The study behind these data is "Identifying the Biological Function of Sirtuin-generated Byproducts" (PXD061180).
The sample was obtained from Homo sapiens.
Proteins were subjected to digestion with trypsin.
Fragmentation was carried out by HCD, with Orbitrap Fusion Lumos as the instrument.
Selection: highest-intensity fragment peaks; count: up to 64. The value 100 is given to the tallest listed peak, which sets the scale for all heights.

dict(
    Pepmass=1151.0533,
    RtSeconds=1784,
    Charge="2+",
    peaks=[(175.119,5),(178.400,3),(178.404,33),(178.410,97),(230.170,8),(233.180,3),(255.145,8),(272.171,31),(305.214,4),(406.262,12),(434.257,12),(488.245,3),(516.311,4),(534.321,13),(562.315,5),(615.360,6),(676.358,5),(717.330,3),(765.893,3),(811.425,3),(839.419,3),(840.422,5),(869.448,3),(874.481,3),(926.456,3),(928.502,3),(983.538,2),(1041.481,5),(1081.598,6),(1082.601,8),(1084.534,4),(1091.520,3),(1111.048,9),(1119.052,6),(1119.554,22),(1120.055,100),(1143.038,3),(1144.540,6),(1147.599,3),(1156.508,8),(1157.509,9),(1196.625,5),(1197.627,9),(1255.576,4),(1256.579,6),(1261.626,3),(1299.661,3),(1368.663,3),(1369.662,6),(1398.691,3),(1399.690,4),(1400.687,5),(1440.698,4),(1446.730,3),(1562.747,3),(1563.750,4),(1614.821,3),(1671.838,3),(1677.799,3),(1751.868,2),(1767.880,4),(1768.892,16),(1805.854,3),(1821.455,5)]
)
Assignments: 175.12 y1, 255.15 y2-NH3, 272.17 y2, 305.21 intact tag, 406.26 a1, 434.26 b1, 488.25 y4, 534.32 a2, 562.32 b2, 676.36 b3, 811.43 a4, 839.42 b4, 869.45 y8-CH4SO, 926.46 b5, 1041.48 b6, 1081.60 y10-CH4SO, 1119.05 precursor-CH4SO(2+), 1156.51 b7, 1157.51 b7 13C, 1196.63 y11-CH4SO, 1255.58 b8, 1256.58 b8 13C, 1368.66 b9, 1398.69 y13-CH4SO, 1399.69 y13-CH4SO 13C, 1400.69 y13-CH4SO 13C2
Possible sequences:
1) [TMTpro]-EQNYSDDVLANM[Oxidation]ISEPR (firm)
Modified residues: a TMTpro tag on the N-terminus and oxidation on M12; Elemental formula: C90[13C]7H154N24[15N]2O36S; Calculated mass: 2300.0915 Da; Mass error: +0.2 ppm; Bond coverage: 12 of 16; Stretches of unproven order: A10-I13, S14-E15